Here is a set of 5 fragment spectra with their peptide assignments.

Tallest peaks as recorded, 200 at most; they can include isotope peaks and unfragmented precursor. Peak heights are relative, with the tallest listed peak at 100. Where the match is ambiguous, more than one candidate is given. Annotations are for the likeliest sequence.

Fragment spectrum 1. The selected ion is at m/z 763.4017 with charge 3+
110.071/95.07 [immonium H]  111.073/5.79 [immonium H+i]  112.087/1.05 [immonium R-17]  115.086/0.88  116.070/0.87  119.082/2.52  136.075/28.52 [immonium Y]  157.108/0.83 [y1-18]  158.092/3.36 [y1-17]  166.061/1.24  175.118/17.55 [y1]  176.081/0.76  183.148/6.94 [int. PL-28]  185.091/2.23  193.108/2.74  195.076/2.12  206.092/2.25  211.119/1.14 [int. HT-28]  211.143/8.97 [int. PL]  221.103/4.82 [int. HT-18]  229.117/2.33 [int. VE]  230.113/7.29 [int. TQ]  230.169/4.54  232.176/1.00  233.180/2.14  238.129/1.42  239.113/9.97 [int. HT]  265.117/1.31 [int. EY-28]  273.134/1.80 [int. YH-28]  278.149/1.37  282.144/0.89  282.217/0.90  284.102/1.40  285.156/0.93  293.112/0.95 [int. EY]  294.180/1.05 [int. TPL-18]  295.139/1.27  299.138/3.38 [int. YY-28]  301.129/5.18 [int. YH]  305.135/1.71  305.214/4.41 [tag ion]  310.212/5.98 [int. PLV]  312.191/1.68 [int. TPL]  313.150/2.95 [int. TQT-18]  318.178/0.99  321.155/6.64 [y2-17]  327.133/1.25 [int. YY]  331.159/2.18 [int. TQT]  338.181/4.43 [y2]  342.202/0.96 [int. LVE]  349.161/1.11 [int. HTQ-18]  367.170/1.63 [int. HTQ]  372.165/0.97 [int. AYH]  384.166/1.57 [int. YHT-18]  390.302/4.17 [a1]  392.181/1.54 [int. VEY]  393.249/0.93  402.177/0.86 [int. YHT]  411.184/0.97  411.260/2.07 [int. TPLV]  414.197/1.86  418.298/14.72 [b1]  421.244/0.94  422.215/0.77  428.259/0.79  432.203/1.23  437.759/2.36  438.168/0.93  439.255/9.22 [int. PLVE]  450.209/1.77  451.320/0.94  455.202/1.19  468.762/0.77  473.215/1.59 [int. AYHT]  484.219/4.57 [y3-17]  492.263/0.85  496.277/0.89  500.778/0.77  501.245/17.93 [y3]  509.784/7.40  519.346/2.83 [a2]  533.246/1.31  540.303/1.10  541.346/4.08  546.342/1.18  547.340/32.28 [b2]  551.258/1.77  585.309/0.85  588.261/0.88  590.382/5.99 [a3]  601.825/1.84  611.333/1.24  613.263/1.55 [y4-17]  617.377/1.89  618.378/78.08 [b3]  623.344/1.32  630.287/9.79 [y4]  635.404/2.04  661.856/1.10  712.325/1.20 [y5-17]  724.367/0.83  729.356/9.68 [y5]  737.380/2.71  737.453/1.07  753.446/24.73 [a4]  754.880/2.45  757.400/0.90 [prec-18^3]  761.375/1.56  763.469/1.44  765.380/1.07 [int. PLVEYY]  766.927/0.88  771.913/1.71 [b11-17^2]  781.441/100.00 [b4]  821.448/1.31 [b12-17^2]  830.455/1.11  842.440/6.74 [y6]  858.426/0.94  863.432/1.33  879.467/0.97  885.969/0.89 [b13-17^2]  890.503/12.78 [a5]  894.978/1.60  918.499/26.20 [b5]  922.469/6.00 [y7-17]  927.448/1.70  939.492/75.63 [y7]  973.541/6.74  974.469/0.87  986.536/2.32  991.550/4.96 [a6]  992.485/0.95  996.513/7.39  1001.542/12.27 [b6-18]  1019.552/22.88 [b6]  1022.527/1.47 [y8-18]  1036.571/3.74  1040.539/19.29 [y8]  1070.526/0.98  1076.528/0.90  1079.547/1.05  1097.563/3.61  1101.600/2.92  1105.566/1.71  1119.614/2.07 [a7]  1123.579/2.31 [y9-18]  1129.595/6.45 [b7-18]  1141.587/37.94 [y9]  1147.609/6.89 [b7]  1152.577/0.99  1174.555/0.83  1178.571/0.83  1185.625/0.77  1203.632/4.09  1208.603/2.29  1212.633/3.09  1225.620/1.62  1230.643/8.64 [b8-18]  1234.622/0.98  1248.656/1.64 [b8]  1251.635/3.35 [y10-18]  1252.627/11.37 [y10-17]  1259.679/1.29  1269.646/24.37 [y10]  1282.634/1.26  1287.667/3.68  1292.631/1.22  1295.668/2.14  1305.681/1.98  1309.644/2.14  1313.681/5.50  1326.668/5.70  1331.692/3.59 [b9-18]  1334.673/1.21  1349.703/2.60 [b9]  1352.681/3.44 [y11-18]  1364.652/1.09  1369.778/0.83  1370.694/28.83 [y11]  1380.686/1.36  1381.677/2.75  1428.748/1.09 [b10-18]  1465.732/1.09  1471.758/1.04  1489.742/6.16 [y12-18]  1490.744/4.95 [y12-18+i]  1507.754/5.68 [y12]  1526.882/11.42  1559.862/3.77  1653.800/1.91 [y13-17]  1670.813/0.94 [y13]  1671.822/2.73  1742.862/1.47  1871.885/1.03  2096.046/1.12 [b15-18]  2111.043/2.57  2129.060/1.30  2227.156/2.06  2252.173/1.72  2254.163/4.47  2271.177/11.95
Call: [+304.2071]-LEAYHTQTTPLVEYYR
Confidence in the match: 0.99
Runners-up: -
Modifications: a TMTpro tag on the N-terminus
Elemental formula: C99[13C]7H159N23[15N]2O31
Calculated mass: 2287.1809 Da
Residues the ladder does not order: none

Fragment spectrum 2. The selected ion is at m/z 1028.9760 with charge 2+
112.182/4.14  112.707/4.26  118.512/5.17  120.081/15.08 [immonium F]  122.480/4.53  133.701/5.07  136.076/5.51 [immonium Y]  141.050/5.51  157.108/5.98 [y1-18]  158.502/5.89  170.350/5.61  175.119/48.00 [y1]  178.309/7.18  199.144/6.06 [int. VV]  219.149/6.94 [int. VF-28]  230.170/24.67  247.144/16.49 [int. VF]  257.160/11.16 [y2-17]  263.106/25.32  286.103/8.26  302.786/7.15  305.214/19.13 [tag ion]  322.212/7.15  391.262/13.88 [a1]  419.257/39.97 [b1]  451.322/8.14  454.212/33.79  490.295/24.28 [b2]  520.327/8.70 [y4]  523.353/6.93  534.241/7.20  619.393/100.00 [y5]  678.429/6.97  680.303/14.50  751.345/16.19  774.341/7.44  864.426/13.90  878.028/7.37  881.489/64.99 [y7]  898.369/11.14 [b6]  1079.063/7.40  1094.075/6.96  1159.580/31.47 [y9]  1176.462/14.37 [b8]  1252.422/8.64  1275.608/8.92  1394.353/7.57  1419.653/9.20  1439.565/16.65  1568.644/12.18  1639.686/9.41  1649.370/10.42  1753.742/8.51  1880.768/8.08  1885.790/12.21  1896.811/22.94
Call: [+304.2071]-NAC[+45.9877]GSDYDFDVFVVR
Confidence in the match: 0.90
Runners-up: -

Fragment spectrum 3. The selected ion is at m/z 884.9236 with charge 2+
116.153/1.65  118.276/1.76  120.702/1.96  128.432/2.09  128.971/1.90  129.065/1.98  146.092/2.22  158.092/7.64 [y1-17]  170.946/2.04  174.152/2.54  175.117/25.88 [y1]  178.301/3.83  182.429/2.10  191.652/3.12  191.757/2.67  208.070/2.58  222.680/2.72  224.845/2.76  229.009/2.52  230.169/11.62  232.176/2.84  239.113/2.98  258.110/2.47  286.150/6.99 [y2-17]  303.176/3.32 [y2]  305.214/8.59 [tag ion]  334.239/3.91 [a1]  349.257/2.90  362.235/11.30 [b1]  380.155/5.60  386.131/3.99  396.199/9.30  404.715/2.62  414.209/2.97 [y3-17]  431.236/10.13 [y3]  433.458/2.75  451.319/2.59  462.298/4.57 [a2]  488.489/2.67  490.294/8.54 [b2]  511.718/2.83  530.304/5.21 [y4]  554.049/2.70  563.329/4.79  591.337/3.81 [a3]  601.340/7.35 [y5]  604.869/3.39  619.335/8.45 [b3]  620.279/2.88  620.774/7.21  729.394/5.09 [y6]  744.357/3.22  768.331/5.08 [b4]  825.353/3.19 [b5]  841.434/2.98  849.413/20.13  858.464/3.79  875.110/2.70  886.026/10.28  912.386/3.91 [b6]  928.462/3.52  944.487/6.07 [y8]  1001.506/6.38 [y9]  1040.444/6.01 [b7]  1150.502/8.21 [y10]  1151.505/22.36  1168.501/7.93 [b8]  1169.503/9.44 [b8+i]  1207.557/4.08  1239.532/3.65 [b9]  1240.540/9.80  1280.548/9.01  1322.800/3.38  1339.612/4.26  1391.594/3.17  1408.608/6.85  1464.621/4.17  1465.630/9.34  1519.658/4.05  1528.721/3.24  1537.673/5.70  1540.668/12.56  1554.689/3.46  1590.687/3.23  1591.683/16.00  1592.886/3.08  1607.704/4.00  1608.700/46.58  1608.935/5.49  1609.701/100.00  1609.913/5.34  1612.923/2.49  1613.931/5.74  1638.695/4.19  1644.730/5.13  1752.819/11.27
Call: [+304.2071]-GQEC[+45.9877]GSQQAVQQR
Confidence in the match: 0.90
Runners-up: -

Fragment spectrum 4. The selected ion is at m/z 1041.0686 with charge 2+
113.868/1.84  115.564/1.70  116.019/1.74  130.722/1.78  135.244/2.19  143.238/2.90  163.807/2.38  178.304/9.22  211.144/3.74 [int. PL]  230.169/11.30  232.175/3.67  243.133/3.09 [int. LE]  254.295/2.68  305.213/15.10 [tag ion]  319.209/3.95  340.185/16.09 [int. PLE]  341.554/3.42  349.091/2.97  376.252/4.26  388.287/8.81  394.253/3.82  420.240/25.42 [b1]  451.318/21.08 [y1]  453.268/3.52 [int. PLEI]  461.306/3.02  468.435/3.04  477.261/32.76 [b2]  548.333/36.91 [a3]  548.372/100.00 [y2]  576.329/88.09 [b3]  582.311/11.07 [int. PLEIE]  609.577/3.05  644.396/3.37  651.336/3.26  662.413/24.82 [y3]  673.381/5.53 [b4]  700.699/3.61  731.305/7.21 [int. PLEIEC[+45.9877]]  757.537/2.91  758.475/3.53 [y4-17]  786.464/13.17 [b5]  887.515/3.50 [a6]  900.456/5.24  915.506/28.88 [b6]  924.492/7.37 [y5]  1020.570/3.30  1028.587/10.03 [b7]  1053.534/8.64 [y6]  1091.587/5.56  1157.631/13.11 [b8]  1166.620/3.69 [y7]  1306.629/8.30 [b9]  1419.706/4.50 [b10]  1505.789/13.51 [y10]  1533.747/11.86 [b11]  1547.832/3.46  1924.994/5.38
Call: [+304.2071]-DGVPLEIEC[+45.9877]INPK[+304.2071]
Confidence in the match: 0.90
Runners-up: -

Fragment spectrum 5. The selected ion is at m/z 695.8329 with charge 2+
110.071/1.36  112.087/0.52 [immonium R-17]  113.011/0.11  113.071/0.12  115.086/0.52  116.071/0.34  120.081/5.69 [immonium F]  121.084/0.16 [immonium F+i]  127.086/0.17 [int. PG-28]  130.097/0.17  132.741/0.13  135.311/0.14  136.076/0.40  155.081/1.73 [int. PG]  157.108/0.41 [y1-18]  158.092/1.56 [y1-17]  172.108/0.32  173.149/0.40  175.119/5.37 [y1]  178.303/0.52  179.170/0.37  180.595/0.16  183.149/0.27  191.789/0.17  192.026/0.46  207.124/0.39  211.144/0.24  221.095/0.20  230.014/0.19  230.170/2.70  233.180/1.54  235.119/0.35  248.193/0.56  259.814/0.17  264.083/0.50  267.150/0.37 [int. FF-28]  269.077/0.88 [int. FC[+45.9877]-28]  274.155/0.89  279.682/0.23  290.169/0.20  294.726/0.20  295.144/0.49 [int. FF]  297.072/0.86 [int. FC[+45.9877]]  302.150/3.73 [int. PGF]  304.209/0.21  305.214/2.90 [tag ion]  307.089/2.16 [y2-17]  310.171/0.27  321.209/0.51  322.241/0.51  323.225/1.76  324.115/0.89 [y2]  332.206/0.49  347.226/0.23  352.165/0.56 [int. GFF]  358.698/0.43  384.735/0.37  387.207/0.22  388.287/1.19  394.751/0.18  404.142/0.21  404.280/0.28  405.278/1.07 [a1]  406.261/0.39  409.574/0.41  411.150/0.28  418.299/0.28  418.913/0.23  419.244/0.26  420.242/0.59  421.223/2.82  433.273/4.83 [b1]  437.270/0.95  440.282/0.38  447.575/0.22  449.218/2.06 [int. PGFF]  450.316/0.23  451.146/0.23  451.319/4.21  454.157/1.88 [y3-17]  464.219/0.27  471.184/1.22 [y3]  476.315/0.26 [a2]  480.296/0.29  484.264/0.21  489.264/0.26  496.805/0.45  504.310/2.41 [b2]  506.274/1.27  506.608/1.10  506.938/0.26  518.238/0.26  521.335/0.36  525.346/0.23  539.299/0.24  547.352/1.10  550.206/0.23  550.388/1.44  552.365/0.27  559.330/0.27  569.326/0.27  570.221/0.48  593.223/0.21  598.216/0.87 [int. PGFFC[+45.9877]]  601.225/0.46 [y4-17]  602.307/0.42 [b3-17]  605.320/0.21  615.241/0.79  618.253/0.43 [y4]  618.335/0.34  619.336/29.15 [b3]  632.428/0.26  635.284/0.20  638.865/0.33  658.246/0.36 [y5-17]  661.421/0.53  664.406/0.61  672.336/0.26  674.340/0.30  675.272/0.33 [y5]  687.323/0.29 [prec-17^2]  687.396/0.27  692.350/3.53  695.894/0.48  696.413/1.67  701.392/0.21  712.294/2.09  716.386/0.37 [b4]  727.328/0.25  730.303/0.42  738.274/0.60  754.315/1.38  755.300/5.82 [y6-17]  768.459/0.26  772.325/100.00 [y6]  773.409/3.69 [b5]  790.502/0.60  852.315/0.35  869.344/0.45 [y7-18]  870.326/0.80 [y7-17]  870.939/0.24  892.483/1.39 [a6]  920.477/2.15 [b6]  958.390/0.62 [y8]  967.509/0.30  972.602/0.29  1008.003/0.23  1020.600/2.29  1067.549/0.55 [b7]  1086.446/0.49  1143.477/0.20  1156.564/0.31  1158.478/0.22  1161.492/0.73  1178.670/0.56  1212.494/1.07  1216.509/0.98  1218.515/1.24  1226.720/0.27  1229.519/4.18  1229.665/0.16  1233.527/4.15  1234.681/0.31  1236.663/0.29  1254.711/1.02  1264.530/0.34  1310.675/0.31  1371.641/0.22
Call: [+304.2071]-QADPGFFC[+45.9877]R
Confidence in the match: 0.90
Runners-up: -

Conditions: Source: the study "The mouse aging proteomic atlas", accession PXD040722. Taxon: Mus musculus. The peptides come from proteins digested with trypsin. The instrument in this experiment was Orbitrap Fusion Lumos.